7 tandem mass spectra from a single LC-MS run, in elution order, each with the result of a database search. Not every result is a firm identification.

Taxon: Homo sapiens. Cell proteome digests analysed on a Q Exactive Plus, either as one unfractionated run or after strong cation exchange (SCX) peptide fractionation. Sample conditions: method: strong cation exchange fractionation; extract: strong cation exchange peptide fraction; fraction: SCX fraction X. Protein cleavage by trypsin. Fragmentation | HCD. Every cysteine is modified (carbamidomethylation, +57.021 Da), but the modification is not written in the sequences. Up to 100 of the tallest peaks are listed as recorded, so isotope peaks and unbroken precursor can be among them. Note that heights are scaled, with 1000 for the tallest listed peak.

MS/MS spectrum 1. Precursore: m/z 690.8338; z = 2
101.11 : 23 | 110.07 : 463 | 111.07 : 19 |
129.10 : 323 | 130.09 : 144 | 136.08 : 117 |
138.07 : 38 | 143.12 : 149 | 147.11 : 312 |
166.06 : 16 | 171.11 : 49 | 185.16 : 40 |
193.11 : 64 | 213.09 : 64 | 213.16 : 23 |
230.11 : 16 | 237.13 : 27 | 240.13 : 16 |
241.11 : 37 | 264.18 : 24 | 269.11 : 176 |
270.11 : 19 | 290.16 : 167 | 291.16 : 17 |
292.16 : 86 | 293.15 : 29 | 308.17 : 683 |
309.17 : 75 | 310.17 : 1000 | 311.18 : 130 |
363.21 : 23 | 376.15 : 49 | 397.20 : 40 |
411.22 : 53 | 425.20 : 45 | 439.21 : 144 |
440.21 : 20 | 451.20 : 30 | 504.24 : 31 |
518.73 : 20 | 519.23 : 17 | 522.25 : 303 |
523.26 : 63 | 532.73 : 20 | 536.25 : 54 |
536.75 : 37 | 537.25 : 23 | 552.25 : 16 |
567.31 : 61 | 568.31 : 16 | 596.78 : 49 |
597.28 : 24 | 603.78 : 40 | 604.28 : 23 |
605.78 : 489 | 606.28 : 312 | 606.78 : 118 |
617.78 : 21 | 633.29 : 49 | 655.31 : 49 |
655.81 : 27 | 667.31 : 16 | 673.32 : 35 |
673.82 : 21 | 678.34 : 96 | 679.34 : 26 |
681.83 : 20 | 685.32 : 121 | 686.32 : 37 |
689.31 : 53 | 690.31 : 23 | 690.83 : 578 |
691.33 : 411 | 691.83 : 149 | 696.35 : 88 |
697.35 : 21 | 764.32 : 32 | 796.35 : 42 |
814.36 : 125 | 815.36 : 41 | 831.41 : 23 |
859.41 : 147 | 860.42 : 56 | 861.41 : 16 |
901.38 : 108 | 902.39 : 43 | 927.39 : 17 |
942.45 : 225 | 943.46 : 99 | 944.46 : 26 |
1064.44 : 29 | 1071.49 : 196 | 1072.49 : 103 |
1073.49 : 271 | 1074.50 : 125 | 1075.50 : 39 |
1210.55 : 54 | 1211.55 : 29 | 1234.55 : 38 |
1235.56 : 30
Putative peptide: AVHMKEYPDYK [confident]
Mass error: -1.0 ppm; Species: Homo sapiens; Order not fixed by the main ion series: none
Interpreted peaks: y1 = 147.11; y2 = 310.17; y3 = 425.20; y4 = 522.25; y5 = 685.32; y6 = 814.36; y7 = 942.45; y8 = 1073.49; y9 = 1210.55; y9^2 = 605.78; y10^2 = 655.31; b2 = 171.11; b3 = 308.17; b4 = 439.21; b5 = 567.31; b6 = 696.35; b7 = 859.41; b9 = 1071.49; b9^2 = 536.25; b10 = 1234.55; b10^2 = 617.78; y1-H2O = 129.10; y1-NH3 = 130.09; y2-H2O = 292.16; y2-NH3 = 293.15; y4-H2O = 504.24; y5-H2O = 667.31; y6-H2O = 796.35; y9-H2O^2 = 596.78; b3-H2O = 290.16; b6-H2O = 678.34; a2 = 143.12; a4 = 411.22; a7 = 831.41; parent-H2O^2 = 681.83; parent^2 = 690.83; PD internal = 213.09; VH internal = 237.13; HM-CO internal = 241.11; HM internal = 269.11; YPD internal = 376.15; HMK internal = 397.20; MKEY internal = 552.25; imm(K) = 101.11; imm(H) = 110.07; imm(Y) = 136.08; imm(H)+i = 111.07; HM internal+i = 270.11; b3-H2O+i = 291.16; b3+i = 309.17; y2+i = 311.18; b4+i = 440.21; y4+i = 523.26; b9^2+i = 536.75; b9^2+2i = 537.25; b5+i = 568.31; y9-H2O^2+i = 597.28; y9^2+i = 606.28; y9^2+2i = 606.78; y10^2+i = 655.81; b6-H2O+i = 679.34; y5+i = 686.32; parent^2+i = 691.33; parent^2+2i = 691.83; b6+i = 697.35; y6+i = 815.36; b7+i = 860.42; b7+2i = 861.41; y7+i = 943.46; y7+2i = 944.46; b9+i = 1072.49; y8+i = 1074.50; y8+2i = 1075.50; y9+i = 1211.55; b10+i = 1235.56

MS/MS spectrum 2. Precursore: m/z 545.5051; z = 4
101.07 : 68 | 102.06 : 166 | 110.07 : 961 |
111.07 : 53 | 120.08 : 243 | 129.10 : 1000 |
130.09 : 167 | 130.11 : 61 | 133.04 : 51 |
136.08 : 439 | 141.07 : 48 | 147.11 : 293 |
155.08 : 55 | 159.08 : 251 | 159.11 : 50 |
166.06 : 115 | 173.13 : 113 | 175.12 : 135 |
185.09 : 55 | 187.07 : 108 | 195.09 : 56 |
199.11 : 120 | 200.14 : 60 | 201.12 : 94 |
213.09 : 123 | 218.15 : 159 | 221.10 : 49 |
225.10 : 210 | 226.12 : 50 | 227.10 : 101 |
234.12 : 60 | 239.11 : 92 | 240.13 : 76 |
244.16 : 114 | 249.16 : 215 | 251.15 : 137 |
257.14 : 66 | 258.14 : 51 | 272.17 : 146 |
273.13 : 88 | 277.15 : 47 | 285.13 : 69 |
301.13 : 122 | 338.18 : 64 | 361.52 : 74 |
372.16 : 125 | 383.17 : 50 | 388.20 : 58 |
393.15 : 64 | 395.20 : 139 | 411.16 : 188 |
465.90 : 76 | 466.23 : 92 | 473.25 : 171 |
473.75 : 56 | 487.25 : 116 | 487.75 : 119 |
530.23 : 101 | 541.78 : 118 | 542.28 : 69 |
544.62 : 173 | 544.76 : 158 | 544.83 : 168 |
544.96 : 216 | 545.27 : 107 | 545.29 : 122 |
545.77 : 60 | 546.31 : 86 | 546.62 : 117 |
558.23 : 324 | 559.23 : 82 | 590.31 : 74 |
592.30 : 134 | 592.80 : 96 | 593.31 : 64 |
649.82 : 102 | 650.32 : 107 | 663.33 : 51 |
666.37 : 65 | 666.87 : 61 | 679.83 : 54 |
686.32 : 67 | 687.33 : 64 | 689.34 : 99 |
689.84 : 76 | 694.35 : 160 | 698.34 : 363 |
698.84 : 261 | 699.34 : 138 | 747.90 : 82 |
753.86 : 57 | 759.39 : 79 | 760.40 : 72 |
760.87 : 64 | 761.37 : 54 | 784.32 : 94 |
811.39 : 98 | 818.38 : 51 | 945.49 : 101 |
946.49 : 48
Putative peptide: DASHFPEPDTHSVACRQPK [confident]
Mass error: +0.0 ppm; Species: Homo sapiens; Order not fixed by the main ion series: D1-A2, S3-H4, P6-E7, S12-V13, A14-Q17
Interpreted peaks: y1 = 147.11; y2 = 244.16; y6 = 759.39; y8 = 945.49; y8^2 = 473.25; y9^2 = 541.78; y9^3 = 361.52; y10^2 = 592.30; y10^3 = 395.20; y11^2 = 649.82; y12^2 = 698.34; y12^3 = 465.90; y14^2 = 811.39; b2 = 187.07; b4 = 411.16; b5 = 558.23; b7 = 784.32; y1-H2O = 129.10; y1-NH3 = 130.09; y12-H2O^2 = 689.34; y13-H2O^2 = 753.86; b4-H2O = 393.15; a2 = 159.08; a4 = 383.17; a5 = 530.23; PD-CO internal = 185.09; PE-CO internal = 199.11; PD internal = 213.09; TH-H2O internal = 221.10; SH internal = 225.10; QP internal = 226.12; PE internal = 227.10; TH internal = 239.11; SVA-H2O internal = 240.13; HF-CO internal = 257.14; SVA internal = 258.14; HF internal = 285.13; SHF internal = 372.16; imm(Q) = 101.07; imm(E) = 102.06; imm(H) = 110.07; imm(F) = 120.08; imm(C(cam)) = 133.04; imm(H)+i = 111.07; y1-H2O+i = 130.11; y12^3+i = 466.23; y8^2+i = 473.75; y9^2+i = 542.28; b5+i = 559.23; y10^2+i = 592.80; y10^2+2i = 593.31; y11^2+i = 650.32; y12-H2O^2+i = 689.84; y12^2+i = 698.84; y12^2+2i = 699.34; y6+i = 760.40; y8+i = 946.49

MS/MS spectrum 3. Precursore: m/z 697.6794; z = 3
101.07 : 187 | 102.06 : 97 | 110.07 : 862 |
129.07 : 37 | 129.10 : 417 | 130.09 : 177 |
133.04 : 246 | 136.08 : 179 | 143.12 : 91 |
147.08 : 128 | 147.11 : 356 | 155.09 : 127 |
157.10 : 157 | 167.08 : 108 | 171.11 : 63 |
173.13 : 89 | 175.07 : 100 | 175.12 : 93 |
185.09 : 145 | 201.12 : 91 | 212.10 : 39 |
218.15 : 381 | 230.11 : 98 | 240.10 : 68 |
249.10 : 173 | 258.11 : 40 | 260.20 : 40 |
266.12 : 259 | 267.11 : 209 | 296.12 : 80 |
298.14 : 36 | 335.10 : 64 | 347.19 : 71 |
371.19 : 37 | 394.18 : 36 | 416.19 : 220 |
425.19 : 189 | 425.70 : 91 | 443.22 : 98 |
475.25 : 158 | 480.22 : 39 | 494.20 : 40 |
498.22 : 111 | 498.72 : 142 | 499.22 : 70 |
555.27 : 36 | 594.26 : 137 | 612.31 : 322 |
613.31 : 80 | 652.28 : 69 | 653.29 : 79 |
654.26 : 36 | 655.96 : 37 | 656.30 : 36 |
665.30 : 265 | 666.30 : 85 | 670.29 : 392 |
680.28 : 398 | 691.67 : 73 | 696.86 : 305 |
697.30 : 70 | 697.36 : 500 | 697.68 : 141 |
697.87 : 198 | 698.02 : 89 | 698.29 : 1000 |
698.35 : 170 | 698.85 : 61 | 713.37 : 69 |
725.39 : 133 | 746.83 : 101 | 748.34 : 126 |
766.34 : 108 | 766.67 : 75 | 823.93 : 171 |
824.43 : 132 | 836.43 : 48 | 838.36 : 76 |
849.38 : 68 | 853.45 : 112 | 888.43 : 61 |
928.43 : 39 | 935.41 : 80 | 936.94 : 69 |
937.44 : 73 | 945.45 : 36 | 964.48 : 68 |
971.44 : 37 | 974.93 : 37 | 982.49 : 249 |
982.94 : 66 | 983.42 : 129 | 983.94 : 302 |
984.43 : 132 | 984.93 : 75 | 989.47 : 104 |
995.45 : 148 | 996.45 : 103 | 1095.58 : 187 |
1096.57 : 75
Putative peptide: HQQEAATTQLEQLHQEAK with an M+1 precursor [probable]
Species: Homo sapiens; Order not fixed by the main ion series: H1-Q2, E4-A5, T8-Q9
Interpreted peaks: y1 = 147.11; y2 = 218.15; y3 = 347.19; y4 = 475.25; y5 = 612.31; y6 = 725.39; y7 = 853.45; y8 = 982.49; y9 = 1095.58; y12^2 = 713.37; b2 = 266.12; b3 = 394.18; b5 = 594.26; b6 = 665.30; b7 = 766.34; b9 = 995.45; b16^2 = 936.94; y1-H2O = 129.10; y1-NH3 = 130.09; y2-NH3 = 201.12; y7-NH3 = 836.43; y8-H2O = 964.48; b2-NH3 = 249.10; b7-H2O = 748.34; b8-H2O = 849.38; b8-H2O^2 = 425.19; b16-NH3^2 = 928.43; parent-NH3^3 = 691.67; TQ-H2O internal = 212.10; TQ internal = 230.11; QE-H2O internal = 240.10; QE internal = 258.11; QLE internal = 371.19; imm(Q) = 101.07; imm(E) = 102.06; imm(H) = 110.07; b8-H2O^2+i = 425.70; y5+i = 613.31; b6+i = 666.30; b16^2+i = 937.44; b9+i = 996.45; y9+i = 1096.57

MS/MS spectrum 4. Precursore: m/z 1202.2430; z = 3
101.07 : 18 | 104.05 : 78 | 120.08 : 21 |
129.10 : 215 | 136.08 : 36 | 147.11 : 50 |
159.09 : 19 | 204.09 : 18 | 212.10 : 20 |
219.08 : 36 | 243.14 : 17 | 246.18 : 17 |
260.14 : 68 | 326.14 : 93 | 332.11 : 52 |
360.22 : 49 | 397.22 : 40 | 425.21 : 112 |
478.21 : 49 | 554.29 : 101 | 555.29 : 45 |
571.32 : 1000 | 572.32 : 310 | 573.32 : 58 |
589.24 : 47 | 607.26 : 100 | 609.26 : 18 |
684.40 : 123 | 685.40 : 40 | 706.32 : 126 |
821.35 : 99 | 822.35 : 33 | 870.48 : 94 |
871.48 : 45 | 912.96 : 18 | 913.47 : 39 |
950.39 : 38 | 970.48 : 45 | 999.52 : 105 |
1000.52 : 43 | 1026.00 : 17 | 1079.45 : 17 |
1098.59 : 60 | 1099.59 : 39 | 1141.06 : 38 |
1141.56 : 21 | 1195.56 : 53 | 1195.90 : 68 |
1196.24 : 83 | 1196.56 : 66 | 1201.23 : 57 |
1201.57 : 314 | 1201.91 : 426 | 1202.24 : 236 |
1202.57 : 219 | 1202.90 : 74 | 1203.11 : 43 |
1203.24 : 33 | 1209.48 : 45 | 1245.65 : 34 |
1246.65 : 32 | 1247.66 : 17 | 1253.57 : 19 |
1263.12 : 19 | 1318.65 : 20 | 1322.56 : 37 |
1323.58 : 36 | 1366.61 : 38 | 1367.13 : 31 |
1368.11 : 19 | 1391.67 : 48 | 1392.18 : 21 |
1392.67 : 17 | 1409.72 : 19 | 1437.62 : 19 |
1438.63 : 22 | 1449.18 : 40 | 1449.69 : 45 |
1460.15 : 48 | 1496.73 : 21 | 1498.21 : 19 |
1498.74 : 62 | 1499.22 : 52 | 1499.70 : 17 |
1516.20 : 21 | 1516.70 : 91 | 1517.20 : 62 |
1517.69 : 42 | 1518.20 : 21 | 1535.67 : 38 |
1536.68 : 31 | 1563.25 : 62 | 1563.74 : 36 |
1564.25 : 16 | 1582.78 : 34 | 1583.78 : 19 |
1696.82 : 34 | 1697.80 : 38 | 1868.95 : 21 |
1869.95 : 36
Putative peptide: (carb)-M(ox)SMKEVDEQMLAIQSKNSSYFVEWIPNNVK [possible]; or (carb)-MSMKEVDEQM(ox)LAIQSKNSSYFVEWIPNNVK [unlikely]; or (carb)-MSM(ox)KEVDEQMLAIQSKNSSYFVEWIPNNVK [unlikely]
Interpreted peaks (first sequence): y1 = 147.11; y2 = 246.18; y3 = 360.22; y5 = 571.32; y6 = 684.40; y7 = 870.48; y8 = 999.52; y9 = 1098.59; y10 = 1245.65; y13 = 1582.78; y14 = 1696.82; y15^2 = 912.96; y1-H2O = 129.10; y5-NH3 = 554.29; y11-NH3 = 1391.67; parent^3 = 1202.24; PN internal = 212.10; SM internal = 219.08; KN internal = 243.14; MK internal = 260.14; PNN internal = 326.14; WIP internal = 397.22; PNNV internal = 425.21; imm(Q) = 101.07; imm(M) = 104.05; imm(F) = 120.08; imm(Y) = 136.08; imm(W) = 159.09; y5-NH3+i = 555.29; y5+i = 572.32; y5+2i = 573.32; y6+i = 685.40; y7+i = 871.48; y15^2+i = 913.47; y8+i = 1000.52; y9+i = 1099.59; parent^3+i = 1202.57; parent^3+2i = 1202.90; parent^3+3i = 1203.24; y10+i = 1246.65; y10+2i = 1247.66; y11-NH3+i = 1392.67; y13+i = 1583.78

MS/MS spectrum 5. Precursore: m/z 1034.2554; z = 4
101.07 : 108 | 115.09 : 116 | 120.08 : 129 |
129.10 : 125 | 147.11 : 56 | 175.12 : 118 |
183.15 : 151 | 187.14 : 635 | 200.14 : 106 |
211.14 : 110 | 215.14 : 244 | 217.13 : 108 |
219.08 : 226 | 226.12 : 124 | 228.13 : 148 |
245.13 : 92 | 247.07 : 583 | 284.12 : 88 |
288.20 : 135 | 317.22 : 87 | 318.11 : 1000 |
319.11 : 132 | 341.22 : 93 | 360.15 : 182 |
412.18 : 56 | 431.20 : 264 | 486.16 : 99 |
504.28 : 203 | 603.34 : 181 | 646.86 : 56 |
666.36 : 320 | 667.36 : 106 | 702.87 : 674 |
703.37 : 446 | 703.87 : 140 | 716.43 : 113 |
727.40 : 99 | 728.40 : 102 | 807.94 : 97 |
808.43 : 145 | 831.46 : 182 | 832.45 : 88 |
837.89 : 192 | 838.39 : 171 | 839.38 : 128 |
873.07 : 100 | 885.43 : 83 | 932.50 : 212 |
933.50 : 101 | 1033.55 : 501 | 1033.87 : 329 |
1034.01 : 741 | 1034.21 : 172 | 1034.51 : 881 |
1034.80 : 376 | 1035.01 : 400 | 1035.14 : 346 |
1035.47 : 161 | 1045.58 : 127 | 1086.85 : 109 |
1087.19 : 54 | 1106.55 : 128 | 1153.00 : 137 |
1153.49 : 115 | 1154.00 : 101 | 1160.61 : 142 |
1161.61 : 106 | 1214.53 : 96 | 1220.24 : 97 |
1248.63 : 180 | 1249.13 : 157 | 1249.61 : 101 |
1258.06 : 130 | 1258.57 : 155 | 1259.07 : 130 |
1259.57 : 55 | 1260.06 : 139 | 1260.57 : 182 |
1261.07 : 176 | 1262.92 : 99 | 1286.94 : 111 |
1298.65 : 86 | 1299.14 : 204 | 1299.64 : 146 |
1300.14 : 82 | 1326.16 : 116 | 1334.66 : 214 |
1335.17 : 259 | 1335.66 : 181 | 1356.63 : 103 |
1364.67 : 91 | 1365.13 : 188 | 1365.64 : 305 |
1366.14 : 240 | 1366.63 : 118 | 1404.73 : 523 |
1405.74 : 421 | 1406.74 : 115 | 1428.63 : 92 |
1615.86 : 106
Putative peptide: TLPADQKPECRPYWEKDDASMPLPFDLTDIVSELR with an M+1 precursor [probable]
Species: Homo sapiens; Order not fixed by the main ion series: T1-L2, P3-M21, P22-L23, P24-F25, S32-E33
Interpreted peaks: y1 = 175.12; y2 = 288.20; y4 = 504.28; y5 = 603.34; y6 = 716.43; y7 = 831.46; y8 = 932.50; y9 = 1045.58; y10 = 1160.61; y12 = 1404.73; y12^2 = 702.87; y14^2 = 807.94; b2 = 215.14; b21^2 = 1260.06; b23^2 = 1365.13; b23-NH3^2 = 1356.63; a2 = 187.14; parent^4 = 1034.01; PAD internal = 284.12; PFD internal = 360.15; PADQ internal = 412.18; imm(Q) = 101.07; imm(F) = 120.08; y12^2+i = 703.37; y12^2+2i = 703.87; y14^2+i = 808.43; y7+i = 832.45; y8+i = 933.50; y10+i = 1161.61; b21^2+i = 1260.57; b21^2+2i = 1261.07; b23^2+i = 1365.64; b23^2+2i = 1366.14; y12+i = 1405.74; y12+2i = 1406.74

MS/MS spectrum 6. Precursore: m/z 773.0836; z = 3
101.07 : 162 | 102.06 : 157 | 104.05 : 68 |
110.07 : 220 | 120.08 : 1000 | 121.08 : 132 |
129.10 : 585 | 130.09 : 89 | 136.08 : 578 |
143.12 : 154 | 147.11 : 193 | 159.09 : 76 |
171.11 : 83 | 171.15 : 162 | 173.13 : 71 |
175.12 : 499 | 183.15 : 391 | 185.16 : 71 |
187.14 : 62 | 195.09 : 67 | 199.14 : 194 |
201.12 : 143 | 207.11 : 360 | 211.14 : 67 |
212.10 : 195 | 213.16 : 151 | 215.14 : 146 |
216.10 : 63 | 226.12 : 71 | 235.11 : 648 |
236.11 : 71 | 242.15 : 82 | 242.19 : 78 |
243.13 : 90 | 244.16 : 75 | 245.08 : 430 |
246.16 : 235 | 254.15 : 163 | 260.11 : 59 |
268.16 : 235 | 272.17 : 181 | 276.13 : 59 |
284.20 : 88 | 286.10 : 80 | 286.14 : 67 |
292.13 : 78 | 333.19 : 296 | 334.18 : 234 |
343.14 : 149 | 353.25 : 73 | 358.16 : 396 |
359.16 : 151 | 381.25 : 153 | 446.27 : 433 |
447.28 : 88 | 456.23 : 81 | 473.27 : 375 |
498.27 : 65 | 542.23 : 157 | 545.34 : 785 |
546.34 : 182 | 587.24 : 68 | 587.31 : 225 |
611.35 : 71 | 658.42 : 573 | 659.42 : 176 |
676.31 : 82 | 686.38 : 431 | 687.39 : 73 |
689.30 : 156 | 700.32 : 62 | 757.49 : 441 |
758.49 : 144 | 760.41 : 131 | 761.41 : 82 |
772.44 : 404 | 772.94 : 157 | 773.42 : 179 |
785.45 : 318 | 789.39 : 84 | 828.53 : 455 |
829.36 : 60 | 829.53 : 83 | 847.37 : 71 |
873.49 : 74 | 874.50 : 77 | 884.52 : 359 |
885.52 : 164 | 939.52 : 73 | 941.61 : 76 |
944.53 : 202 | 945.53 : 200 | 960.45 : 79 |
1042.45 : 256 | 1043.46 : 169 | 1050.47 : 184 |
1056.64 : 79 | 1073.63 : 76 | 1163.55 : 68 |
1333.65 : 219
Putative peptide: SFVPNMIGGASQADLAVLVISAR with an M+1 precursor [probable]
Order not fixed by the main ion series: S1-F2, P4-M6, G8-A13
Interpreted peaks: y1 = 175.12; y2 = 246.16; y3 = 333.19; y4 = 446.27; y5 = 545.34; y6 = 658.42; y7 = 757.49; y8 = 828.53; y9 = 941.61; y10 = 1056.64; b2 = 235.11; b3 = 334.18; b6 = 676.31; b7 = 789.39; a2 = 207.11; GAS internal = 216.10; LAV internal = 284.20; PNM internal = 343.14; PNMI internal = 456.23; imm(Q) = 101.07; imm(M) = 104.05; imm(F) = 120.08; imm(F)+i = 121.08; b2+i = 236.11; y4+i = 447.28; y5+i = 546.34; y6+i = 659.42; y7+i = 758.49; y8+i = 829.53

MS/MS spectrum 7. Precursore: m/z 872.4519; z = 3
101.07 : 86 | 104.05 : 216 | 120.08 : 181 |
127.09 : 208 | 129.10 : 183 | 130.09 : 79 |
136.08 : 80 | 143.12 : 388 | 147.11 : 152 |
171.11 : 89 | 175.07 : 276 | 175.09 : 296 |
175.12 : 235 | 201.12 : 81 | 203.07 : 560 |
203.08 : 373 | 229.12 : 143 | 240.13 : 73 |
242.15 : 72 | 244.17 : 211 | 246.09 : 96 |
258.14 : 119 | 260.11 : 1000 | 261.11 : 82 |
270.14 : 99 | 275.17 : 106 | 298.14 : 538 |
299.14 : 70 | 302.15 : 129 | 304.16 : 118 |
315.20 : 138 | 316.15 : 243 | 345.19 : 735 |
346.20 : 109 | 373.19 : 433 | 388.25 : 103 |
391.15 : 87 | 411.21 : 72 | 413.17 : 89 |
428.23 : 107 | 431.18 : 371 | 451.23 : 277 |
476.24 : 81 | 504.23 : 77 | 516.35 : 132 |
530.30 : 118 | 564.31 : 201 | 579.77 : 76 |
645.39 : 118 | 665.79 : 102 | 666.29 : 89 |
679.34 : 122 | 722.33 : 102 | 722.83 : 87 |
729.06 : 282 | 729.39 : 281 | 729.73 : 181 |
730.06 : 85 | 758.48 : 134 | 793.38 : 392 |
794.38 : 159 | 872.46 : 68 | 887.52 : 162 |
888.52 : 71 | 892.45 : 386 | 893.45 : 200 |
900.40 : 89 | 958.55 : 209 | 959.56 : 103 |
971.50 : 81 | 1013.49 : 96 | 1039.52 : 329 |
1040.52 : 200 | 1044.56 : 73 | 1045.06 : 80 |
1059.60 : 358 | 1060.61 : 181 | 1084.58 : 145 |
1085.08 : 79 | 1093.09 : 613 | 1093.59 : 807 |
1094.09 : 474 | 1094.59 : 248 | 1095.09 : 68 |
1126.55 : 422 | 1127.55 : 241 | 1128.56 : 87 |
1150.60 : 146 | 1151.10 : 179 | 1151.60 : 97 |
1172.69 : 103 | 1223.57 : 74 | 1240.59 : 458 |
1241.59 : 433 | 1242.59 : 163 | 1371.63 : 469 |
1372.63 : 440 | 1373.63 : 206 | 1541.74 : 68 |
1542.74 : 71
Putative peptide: DSLDPSFTHAMQLLTAEIEKIQK [confident]
Mass error: +1.0 ppm; Species: Homo sapiens; Order not fixed by the main ion series: D1-S2, S6-Q12
Interpreted peaks: y1 = 147.11; y2 = 275.17; y3 = 388.25; y4 = 516.35; y5 = 645.39; y6 = 758.48; y7 = 887.52; y8 = 958.55; y9 = 1059.60; y9^2 = 530.30; y10 = 1172.69; y18^2 = 1044.56; y19^2 = 1093.09; y20^2 = 1150.60; b2 = 203.07; b3 = 316.15; b4 = 431.18; b12^2 = 665.79; b13^2 = 722.33; y1-H2O = 129.10; y1-NH3 = 130.09; y2-NH3 = 258.14; y19-NH3^2 = 1084.58; b3-H2O = 298.14; b4-H2O = 413.17; a2 = 175.07; MQL internal = 373.19; imm(Q) = 101.07; imm(M) = 104.05; imm(F) = 120.08; b3-H2O+i = 299.14; b12^2+i = 666.29; b13^2+i = 722.83; y7+i = 888.52; y8+i = 959.56; y18^2+i = 1045.06; y9+i = 1060.61; y19-NH3^2+i = 1085.08; y19^2+i = 1093.59; y19^2+2i = 1094.09; y19^2+3i = 1094.59; y20^2+i = 1151.10; y20^2+2i = 1151.60